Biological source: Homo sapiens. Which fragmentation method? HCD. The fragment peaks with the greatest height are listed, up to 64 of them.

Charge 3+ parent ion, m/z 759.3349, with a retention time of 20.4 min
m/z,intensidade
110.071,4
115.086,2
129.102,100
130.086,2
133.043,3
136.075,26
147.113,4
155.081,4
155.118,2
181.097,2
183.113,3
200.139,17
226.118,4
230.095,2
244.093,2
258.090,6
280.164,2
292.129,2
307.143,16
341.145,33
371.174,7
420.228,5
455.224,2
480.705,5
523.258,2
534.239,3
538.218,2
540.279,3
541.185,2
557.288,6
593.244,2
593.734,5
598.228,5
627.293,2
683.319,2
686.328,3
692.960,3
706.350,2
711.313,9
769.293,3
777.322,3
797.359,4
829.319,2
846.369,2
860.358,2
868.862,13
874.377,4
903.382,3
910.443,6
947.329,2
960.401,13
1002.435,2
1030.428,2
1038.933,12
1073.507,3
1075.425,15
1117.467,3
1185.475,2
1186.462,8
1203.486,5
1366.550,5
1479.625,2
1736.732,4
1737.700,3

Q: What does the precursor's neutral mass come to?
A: The value is 2274.983 Da, the product of (m/z − 1.00728) and 3.

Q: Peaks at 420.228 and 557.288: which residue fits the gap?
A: The interval measures 137.060 and matches histidine (H), residue mass 137.059.

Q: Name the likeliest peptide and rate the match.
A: AKPGADPC(+57.02)LYQN(+0.98)GGC(+57.02)EHIC(+57.02)K
ID confidence: high, 99%

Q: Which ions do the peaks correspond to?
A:
mz,ion
147.113,y1+
307.143,y2+
420.228,y3+
557.288,y4+
686.328,y5+
903.382,y7+
960.401,y8+
480.705,y8++
1075.425,y9+
538.218,y9++
1203.486,y10+
1366.550,y11+
1479.625,y12+
1736.732,y14+
868.862,y14++
1038.933,y18++
692.960,y18+++
200.139,b2+
540.279,b6+
797.359,b8+
910.443,b9+
1073.507,b10+
860.358,b16++
129.102,y1-H2O+
130.086,y1-NH3+
1185.475,y10-H2O+
1186.462,y10-NH3+
593.244,y10-H2O++
593.734,y10-NH3++
183.113,b2-NH3+
280.164,b3-NH3+
155.081,PG internal
226.118,PGA internal
230.095,PC(+57.02)-CO internal
244.093,QN(+0.98) internal
258.090,PC(+57.02) internal
292.129,YQ internal
341.145,PGAD internal
371.174,PC(+57.02)L internal
534.239,PC(+57.02)LY internal
598.228,PGADPC(+57.02) internal
777.322,PC(+57.02)LYQN(+0.98) internal
110.071,imm H
133.043,imm C(cam)
136.075,imm Y